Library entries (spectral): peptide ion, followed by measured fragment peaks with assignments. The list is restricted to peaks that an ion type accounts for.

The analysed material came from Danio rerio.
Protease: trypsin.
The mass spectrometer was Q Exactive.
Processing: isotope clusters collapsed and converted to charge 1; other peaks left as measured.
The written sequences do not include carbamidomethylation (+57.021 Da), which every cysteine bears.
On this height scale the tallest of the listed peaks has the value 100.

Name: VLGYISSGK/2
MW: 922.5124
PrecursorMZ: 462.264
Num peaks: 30
129.102 17 y1-H2O
130.086 7 y1-NH3
136.076 21 Imm-Y
143.118 2 int(LG-CO)
147.113 15 y1
171.113 2 int(LG)
173.128 4 int(IS-CO)
183.114 2 int(IS-H2O)
185.165 90 a2
186.124 3 y2-H2O
187.108 1 y2-NH3
193.097 4 int(GY-CO)
201.123 5 int(IS)
204.134 10 y2
213.159 21 b2
221.092 6 int(GY)
270.182 4 b3
273.155 1 y3-H2O
291.166 21 y3
327.677 2 y6 2+
334.176 8 int(LGY)
360.186 3 y4-H2O
378.198 38 y4
421.208 3 int(GYIS)
491.282 17 y5
654.344 9 y6
693.355 2 y7-H2O
711.366 100 y7
806.445 1 y8-H2O
824.451 23 y8
Match probability: 0.99

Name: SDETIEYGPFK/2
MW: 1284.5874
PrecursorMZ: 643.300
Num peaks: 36
102.055 17 Imm-E
120.081 16 Imm-F
127.087 4 int(GP-CO)
129.102 19 y1-H2O
130.086 7 y1-NH3
136.076 100 Imm-Y
147.113 18 y1
155.082 10 int(GP)
175.071 22 a2
185.055 3 b2-H2O
187.143 7 int(TI-CO)
197.129 3 int(TI-H2O)
203.066 43 b2
213.087 8 int(ET-H2O)
215.139 5 int(TI)
217.082 5 int(DE-CO)
231.098 5 int(ET)
243.134 3 int(IE)
245.076 3 int(DE)
265.118 57 int(EY-CO)
293.113 34 int(EY)
294.181 3 y2
328.115 4 int(DET-H2O)
332.108 10 b3
346.124 3 int(DET)
391.233 16 y3
415.145 13 b4-H2O
433.157 7 b4
448.256 36 y4
611.316 29 y5
722.350 11 y6-H2O
740.361 36 y6
853.446 30 y7
954.490 24 y8
1065.517 3 y9-H2O
1083.533 11 y9
Match probability: 0.99